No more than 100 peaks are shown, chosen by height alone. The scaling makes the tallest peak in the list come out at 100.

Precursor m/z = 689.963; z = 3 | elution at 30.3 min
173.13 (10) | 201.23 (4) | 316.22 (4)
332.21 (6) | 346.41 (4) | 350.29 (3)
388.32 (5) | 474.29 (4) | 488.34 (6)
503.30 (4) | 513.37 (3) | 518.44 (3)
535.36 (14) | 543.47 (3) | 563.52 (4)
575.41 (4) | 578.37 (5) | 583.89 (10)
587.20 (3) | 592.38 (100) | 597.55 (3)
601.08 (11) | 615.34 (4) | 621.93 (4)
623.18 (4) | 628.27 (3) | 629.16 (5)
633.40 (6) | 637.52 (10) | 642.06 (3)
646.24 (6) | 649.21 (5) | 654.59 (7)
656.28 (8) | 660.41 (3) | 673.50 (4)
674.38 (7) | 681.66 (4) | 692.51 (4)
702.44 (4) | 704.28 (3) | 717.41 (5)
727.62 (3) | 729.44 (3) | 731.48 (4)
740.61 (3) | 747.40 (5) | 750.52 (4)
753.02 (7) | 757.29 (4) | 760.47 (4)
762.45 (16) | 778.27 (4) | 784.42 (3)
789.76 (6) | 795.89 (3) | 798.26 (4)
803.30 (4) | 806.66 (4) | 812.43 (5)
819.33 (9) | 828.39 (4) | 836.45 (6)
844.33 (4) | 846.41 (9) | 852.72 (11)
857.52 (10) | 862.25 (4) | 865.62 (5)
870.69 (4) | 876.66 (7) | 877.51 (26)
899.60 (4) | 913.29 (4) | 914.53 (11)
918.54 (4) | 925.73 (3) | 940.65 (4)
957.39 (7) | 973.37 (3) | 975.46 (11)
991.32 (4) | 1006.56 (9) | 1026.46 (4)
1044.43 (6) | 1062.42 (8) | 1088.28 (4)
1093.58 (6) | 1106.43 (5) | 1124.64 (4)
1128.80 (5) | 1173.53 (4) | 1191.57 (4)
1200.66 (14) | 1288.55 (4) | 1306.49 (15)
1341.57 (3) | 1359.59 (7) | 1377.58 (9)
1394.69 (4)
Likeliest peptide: SIDGDGEGDESEDAVGFNVR (prob. 0.99)
Modified residues: none | Intensity explained: 43% | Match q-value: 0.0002 | Residues whose order the peaks leave open: S1-I2, G4-E7, N18-R20
Peak labels:
  173.13 a2
  201.23 b2
  316.22 b3
  388.32 y3
  535.36 y4
  592.38 y5
  656.28 b7-H2O
  731.48 b8
  762.45 y7
  828.39 b9-H2O
  846.41 b9
  877.51 y8
  957.39 b10-H2O
  975.46 b10
  1006.56 y9
  1044.43 b11-H2O
  1062.42 b11
  1093.58 y10
  1191.57 b12
  1306.49 b13
  1359.59 b14-H2O
  1377.58 b14
  1394.69 y13

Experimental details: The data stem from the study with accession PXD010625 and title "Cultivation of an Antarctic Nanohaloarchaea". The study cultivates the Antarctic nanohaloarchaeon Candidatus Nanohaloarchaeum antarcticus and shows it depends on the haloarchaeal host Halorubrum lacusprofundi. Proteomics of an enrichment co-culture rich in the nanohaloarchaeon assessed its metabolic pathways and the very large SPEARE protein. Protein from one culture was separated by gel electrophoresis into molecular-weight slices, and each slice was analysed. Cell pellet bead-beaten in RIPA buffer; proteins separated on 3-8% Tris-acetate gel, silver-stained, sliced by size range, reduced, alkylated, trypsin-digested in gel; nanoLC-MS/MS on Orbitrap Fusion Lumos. Conditions of this sample: run type: fraction series; organism: Candidatus Nanohaloarchaeum antarcticus with Halorubrum lacusprofundi (enrichment co-culture); material: cells (whole cell protein extract); extract: SDS-PAGE gel slice, in-gel trypsin digest; fraction: gel slice 52-95 kDa. Proteolytic enzyme: trypsin. Spectrometer: Orbitrap Fusion Lumos. Fragment tolerance: 0.5 m/z.